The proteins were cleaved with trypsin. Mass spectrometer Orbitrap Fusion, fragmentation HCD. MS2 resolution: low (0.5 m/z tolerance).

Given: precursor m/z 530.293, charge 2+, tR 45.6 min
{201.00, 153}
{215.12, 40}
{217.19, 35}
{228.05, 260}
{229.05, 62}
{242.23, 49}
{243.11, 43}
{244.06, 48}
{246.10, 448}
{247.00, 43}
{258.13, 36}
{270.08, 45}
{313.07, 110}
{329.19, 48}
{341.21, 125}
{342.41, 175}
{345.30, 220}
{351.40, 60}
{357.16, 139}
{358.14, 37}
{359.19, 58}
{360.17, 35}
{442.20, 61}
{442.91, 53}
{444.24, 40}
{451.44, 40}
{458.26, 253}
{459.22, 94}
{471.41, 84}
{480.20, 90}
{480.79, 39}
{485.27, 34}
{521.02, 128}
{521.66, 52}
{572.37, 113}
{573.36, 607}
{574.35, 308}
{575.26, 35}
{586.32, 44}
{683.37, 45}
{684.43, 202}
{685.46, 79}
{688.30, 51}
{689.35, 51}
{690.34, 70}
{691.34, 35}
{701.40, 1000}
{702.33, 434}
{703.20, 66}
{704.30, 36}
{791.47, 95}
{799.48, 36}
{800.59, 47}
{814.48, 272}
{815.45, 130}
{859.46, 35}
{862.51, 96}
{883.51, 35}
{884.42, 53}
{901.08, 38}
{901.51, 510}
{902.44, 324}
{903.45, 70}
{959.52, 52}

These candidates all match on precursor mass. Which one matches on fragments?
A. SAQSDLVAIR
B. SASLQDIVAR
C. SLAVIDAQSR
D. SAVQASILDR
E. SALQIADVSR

SASLQDIVAR, option B. Matched b and y ions: 5 for A, 10 for B, 4 for C, 3 for D and 2 for E.

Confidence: 0.99
Peak assignments:
345.30  y3
458.26  y4
573.36  y5
701.40  y6
901.51  y8
359.19  b4
683.37  y6-H2O
684.43  y6-NH3
342.41  y6-H2O^2+
883.51  y8-H2O
884.42  y8-NH3
228.05  b3-H2O
341.21  b4-H2O
246.10  b3 or y2
814.48  y7 or b8
459.22  y4 isotope
574.35  y5 isotope
685.46  y6-NH3 isotope
702.33  y6 isotope
902.44  y8 isotope